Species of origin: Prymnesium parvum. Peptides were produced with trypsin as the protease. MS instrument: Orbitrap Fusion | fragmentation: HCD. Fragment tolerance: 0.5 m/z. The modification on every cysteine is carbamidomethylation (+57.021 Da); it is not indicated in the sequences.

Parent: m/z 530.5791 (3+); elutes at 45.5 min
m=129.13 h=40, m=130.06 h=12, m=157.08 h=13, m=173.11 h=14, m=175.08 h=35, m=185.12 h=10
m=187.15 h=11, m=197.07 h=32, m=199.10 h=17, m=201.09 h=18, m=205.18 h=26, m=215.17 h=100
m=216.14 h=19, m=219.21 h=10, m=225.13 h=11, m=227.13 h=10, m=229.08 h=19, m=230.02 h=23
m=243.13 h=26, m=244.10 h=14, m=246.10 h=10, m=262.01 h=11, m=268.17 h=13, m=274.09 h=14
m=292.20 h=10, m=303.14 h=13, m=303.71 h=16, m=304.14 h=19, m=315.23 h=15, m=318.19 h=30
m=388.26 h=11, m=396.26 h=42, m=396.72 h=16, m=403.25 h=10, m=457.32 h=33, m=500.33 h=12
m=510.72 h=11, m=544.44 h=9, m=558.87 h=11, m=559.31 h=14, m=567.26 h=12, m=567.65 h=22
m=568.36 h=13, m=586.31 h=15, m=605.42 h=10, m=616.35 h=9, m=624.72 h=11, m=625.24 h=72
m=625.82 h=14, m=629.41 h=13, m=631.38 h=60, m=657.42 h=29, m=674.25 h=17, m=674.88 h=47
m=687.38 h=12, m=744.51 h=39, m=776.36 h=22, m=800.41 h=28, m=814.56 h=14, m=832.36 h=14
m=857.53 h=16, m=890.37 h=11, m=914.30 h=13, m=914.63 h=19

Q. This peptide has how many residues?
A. Number of residues: 13.

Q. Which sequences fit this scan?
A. ELVDNIDADCNRR (confidence 0.99)

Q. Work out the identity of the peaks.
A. 215.17 (a2), 625.24 (y10^2+), 396.26 (y6^2+), 175.08 (y1), 457.32 (b4), 243.13 (b2), 567.65 (y9^2+), 674.25 (y11^2+), 303.14 (y7^3+ or y4^2+), 225.13 (b2-18), 605.42 (y4)

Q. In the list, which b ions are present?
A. b2 and b4.

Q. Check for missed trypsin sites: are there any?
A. 1: after R12.

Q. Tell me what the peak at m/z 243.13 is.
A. The peak at m/z 243.13 is the ion b2, which here means the first 2 residues (EL), charge 1+.

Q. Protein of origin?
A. Uncharacterized protein (AB1Y20_009044, A0AB34JZM0), residues 326 to 338.